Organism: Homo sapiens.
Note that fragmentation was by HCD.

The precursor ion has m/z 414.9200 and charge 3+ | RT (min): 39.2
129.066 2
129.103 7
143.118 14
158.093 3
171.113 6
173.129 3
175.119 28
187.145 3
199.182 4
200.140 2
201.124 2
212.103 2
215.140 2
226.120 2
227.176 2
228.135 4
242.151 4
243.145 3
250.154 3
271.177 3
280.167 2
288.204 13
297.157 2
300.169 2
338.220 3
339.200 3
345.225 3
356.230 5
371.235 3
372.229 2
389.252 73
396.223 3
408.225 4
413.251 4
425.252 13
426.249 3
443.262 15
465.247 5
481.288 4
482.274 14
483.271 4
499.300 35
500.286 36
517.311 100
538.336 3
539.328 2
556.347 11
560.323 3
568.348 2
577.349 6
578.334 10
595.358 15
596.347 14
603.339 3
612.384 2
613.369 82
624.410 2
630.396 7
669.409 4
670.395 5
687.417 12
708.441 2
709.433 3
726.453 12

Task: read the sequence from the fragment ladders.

Precursor (3+) at m/z 414.9200: neutral mass 1241.738 Da.

Reading from the C-terminal end, the y series starts at water plus a proton (19.018):
y1 175.119: +156.101 = R
y2 288.204: +113.085 = L/I
y3 389.252: +101.048 = T
y4 517.311: +128.059 = Q
y5 630.396: +113.085 = L/I
y6 687.417: +57.021 = G
MH+ minus the last y ion: 555.33 = a gap of unknown composition

b ladder from the N-terminus, baseline proton = 1.007:
b2 243.145: +242.138 = possibly E + L/I, or K + N
b3 356.230: +113.085 = L/I
b4 443.262: +87.032 = S
b5 556.347: +113.085 = L/I
b6 613.369: +57.022 = G
b7 726.453: +113.084 = L/I

Sequence with mass gaps: [242.138]LSLGLQTLR. Any L could be I.

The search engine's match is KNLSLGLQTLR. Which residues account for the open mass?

The gap of 242.138 is KN, calculated 242.138.
Calculated mass 1241.746 Da; observed 1241.738 Da.

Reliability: 90%
Peak assignments:
- y4, 517.311
- b6, 613.369
- y3, 389.252
- y4-NH3, 500.286
- y4-H2O, 499.300
- y1, 175.119
- b6-H2O, 595.358
- b4, 443.262
- internal LG-CO, 143.118
- b6-NH3, 596.347
- b4-H2O, 425.252
- y2, 288.204
- y6, 687.417
- b7, 726.453
- b5, 556.347
- y5, 630.396
- internal LG, 171.113
- b3, 356.230
- y6-NH3, 670.395
- internal LQ, 242.151
- y6-H2O, 669.409
- internal NL, 228.135
- y1-NH3, 158.093
- y4-H2O++, 250.154
- b2, 243.145
- b3-H2O, 338.220
- b5-H2O, 538.336
- internal LS-CO, 173.129
- internal TL-CO, 187.145
- b7-NH3, 709.433
- y2-NH3, 271.177
- b3-NH3, 339.200
- y5-H2O, 612.384
- internal NL-CO, 200.140
- internal LS, 201.124
- y3-NH3, 372.229
- b7-H2O, 708.441
- internal TL, 215.140
- b2-NH3, 226.120